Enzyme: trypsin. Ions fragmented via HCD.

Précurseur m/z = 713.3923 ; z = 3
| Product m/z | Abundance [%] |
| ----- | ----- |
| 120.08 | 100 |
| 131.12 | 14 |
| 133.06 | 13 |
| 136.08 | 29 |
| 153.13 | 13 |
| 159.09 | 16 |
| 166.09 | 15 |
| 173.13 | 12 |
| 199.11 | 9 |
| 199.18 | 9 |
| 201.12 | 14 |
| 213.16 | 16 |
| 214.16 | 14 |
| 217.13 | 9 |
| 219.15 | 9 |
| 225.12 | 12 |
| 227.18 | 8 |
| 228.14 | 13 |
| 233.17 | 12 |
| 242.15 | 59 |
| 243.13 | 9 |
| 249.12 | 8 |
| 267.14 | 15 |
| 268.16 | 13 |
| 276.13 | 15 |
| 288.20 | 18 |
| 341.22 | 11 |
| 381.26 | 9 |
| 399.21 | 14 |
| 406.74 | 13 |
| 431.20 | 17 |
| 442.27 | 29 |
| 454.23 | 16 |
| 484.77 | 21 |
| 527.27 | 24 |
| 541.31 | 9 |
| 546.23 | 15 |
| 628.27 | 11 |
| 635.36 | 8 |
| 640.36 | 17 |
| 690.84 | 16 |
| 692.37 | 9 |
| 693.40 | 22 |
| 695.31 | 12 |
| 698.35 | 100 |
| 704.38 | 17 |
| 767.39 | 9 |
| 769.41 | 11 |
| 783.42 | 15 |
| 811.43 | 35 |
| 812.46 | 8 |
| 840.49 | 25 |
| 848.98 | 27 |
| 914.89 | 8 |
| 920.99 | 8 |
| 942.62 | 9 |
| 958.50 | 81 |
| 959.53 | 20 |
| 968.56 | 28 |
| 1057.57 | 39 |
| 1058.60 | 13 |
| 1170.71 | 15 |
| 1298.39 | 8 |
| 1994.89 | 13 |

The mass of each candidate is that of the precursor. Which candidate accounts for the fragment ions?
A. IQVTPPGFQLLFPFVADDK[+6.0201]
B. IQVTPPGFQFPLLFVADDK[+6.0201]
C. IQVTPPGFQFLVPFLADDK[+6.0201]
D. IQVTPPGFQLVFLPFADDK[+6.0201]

The peptide is IQVTPPGFQLVFLPFADDK[+6.0201] (D).

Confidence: near certain, 99%
Identified fragments:
* 120.08 = Imm-F
* 698.35 = y_6
* 958.50 = y_8
* 242.15 = b_2
* 1057.57 = y_9
* 811.43 = y_7
* 442.27 = b_4
* 968.56 = b_9
* 848.98 = y_15(2+)
* 840.49 = b_8
* 527.27 = internal PPGFQ
* 693.40 = b_7
* 640.36 = internal PPGFQL
* 431.20 = internal PFAD
* 454.23 = y_4
* 213.16 = internal LV
* 546.23 = internal PFADD
* 276.13 = internal FQ
* 214.16 = a_2
* 399.21 = internal PPGF
* 201.12 = internal VT
* 153.13 = y_1
* 228.14 = internal QV
* 268.16 = y_2
* 225.12 = b_2-17
* 173.13 = internal VT-28
* 341.22 = b_3
* 199.11 = internal TP